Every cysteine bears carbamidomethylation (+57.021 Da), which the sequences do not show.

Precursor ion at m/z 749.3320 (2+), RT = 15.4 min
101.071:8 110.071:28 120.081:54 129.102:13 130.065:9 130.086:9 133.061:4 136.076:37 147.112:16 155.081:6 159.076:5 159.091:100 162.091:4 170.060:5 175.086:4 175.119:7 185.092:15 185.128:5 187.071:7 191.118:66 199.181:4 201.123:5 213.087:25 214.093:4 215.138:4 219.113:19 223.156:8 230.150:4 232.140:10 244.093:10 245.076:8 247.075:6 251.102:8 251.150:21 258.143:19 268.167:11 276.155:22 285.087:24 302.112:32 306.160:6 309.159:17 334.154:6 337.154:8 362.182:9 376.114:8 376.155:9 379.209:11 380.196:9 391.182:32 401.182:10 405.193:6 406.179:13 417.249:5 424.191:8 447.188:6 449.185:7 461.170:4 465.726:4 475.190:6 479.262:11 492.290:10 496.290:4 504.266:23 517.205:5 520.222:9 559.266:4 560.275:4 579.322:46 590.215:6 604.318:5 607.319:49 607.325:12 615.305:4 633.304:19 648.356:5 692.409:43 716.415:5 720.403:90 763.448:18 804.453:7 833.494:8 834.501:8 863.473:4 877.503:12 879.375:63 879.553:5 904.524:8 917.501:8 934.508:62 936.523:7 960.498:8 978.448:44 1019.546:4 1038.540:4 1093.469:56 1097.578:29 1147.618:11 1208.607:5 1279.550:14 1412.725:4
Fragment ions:
ion	m/z
imm. F	120.081
y1-H2O	129.102
y1-NH3	130.086
y1	147.112
imm. W	159.091
a2	191.118
b2	219.113
y2-H2O	258.143
y2	276.155
int MDE	376.114
y3	391.182
int WDV	401.182
b3	405.193
int FWD	449.185
int DVMD	461.170
y4	504.266
b4	520.222
y5	633.304
y7	879.375
y8	978.448
y9	1093.469
y10	1279.550
Possible sequences:
1. AFWDVMDEIDEK (secure)
PTMs: none | Formula: C67H96N14O23S | Monoisotopic mass: 1496.6493 Da | Mass error: +0.1 ppm | Explained intensity: 39% | Cleavages seen: 9 of 11 | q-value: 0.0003 | Precursor neutral mass: 1496.649 Da

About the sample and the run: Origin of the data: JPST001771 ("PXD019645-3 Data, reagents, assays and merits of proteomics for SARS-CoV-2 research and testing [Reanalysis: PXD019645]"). Cell lysates digested, peptides fractionated into many fractions (possibly stable isotope labelled), analysed by LC-MS/MS on an Orbitrap Fusion Lumos; reanalysed with MaxQuant. Experimental condition: material: cells. Proteolysis: trypsin. Data acquired on Orbitrap Fusion Lumos.